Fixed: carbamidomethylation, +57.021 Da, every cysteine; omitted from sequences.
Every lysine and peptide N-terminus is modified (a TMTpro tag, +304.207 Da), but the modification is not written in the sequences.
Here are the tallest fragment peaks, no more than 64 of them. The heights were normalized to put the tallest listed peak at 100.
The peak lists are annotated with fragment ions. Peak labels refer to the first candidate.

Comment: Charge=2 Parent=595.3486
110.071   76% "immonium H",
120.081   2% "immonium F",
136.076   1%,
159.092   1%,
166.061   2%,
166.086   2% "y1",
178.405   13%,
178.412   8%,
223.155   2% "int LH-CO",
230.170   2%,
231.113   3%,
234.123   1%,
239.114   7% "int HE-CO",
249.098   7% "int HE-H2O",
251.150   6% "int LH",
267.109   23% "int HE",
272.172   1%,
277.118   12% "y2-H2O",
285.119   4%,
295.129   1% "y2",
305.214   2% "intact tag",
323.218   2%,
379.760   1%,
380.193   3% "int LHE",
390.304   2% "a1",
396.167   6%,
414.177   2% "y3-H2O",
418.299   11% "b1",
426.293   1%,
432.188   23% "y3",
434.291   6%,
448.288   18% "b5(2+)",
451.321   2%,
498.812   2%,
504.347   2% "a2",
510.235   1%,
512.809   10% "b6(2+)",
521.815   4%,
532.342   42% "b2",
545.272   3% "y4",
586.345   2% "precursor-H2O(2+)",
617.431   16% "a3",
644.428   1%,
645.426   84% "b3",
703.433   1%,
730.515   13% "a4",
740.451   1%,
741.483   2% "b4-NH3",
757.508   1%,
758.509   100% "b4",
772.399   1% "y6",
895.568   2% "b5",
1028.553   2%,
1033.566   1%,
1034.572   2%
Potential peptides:
* LNLLHEF [very strong]
Elemental formula: C50[13C]7H89N11[15N]2O14 | Monoisotopic mass: 1188.6827 Da | Precursor error: -0.1 ppm | Bonds covered: 6 of 6 | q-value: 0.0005 | Measured neutral mass: 1188.683 Da | Cleavage: one end was not made by the enzyme | Order not fixed by the main ion series: none

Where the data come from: This sample is of Homo sapiens origin. The sample: strain: HCT116; material: cell lysate; extract: soluble fraction after 48-58 °C heat gradient; multiplexed treatments: water control, O-acetyl-ADP-ribose, ADP-ribose, nicotinamide, NAD, AMP (1 mM each). Enzyme used for proteolysis: trypsin. Instrument: Orbitrap Fusion Lumos, HCD.